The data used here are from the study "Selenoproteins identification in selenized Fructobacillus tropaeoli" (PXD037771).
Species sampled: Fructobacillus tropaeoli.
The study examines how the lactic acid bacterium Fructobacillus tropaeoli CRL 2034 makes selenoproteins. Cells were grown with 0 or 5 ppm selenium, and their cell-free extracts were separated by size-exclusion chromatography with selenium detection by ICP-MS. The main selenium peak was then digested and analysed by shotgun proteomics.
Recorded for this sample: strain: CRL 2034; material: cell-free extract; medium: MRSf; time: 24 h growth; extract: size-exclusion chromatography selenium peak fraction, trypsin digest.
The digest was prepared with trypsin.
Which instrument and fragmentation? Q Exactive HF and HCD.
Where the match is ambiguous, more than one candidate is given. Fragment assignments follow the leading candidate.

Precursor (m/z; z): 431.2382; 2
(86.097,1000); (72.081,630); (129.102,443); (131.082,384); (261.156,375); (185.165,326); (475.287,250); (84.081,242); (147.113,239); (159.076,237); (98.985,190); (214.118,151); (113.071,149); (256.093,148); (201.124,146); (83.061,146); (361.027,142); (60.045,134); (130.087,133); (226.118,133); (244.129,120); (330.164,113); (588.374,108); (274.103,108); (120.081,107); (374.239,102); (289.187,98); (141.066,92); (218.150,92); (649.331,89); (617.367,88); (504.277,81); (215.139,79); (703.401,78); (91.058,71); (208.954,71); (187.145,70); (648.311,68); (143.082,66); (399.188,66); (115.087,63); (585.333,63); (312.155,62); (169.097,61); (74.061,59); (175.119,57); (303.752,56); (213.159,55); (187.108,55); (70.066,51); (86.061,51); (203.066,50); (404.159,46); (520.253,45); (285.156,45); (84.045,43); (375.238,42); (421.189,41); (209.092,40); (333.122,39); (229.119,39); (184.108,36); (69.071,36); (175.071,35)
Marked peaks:
ion	m/z
y1	147.113
y2	261.156
y3	374.239
y4	475.287
y5	588.374
y6	703.401
b2	159.076
b3	274.103
y1-H2O	129.102
y1-NH3	130.087
y2-NH3	244.129
b2-H2O	141.066
b3-H2O	256.093
a2	131.082
DIT-H2O internal	312.155
DIT internal	330.164
S immonium	60.045
T immonium	74.061
K-NH3 immonium	84.081
L/I immonium	86.097
ID: ASDITINK (prob. 0.99)
Mods: none
Cleavages seen: 6 of 7
Neutral mass: 860.462 Da